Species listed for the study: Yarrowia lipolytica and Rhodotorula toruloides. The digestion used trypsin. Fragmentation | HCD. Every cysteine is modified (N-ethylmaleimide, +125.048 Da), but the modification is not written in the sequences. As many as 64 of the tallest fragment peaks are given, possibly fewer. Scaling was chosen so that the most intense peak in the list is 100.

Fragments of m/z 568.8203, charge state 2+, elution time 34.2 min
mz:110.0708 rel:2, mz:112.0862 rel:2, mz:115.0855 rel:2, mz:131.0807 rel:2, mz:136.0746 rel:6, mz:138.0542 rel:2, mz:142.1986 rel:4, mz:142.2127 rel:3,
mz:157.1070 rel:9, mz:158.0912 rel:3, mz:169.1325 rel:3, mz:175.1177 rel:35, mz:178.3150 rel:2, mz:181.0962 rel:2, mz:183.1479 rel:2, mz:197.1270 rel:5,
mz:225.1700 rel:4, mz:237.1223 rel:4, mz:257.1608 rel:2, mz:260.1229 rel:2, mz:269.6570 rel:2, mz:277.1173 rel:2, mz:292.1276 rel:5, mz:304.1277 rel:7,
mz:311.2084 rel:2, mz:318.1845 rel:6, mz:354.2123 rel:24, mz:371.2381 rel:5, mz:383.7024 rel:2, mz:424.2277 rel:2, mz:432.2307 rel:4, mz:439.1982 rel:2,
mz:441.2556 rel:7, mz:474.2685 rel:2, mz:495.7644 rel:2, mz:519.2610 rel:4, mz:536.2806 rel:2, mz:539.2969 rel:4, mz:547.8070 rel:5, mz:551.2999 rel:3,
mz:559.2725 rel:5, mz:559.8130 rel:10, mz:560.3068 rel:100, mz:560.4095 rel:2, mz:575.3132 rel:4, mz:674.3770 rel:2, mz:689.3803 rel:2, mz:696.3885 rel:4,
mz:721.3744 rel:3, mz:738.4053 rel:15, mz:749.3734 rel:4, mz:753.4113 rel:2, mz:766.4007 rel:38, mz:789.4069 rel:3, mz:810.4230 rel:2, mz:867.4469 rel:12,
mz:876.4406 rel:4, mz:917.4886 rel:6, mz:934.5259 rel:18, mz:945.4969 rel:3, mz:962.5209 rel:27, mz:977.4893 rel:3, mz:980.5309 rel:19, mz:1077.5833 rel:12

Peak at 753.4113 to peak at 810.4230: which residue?
Gap 57.0117: glycine (G), residue mass 57.0215.

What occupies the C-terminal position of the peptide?
Arginine (R).

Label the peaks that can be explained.
175.1177 = y1 +R, 371.2381 = y3 +PV, 696.3885 = y6 +PPM, 753.4113 = y7 +G, 810.4230 = y8 +G, 867.4469 = y9 +G, 980.5309 = y10 +L, 441.2556 = b5, 269.6570 = b6^2 +P, 318.1845 = b7^2 +P, 766.4007 = b8 +M, 383.7024 = b8^2, 432.2307 = b9^2 +P, 962.5209 = b10 +V, 157.1070 = y1-H2O, 158.0912 = y1-NH3, 257.1608 = y2-NH3, 354.2123 = y3-NH3, 424.2277 = b5-NH3, 749.3734 = b8-NH3, 945.4969 = b10-NH3, 738.4053 = a8, 934.5259 = a10, 559.8130 = precursor-H2O^2, 560.3068 = precursor-NH3^2, 169.1325 = internal PV-CO, 197.1270 = internal PV, 112.0862 = immonium R-NH3

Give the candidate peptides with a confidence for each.
* RLGGGPPMPVR, very strong, 99%

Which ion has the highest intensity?
That peak, m/z 560.3068, is precursor-NH3^2: the whole peptide after loss of ammonia.

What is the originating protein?
VLRF1 domain-containing protein (FGENESH: predicted gene_16.80, A0A0K3CQB2, Rhodotorula toruloides), residues 651 to 661.

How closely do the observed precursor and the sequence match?
m/z (calc) = 568.8215; error = -2.1 ppm.

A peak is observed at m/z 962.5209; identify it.
The peak at m/z 962.5209 is the ion b10, which here means the first 10 residues (RLGGGPPMPV), charge 1+.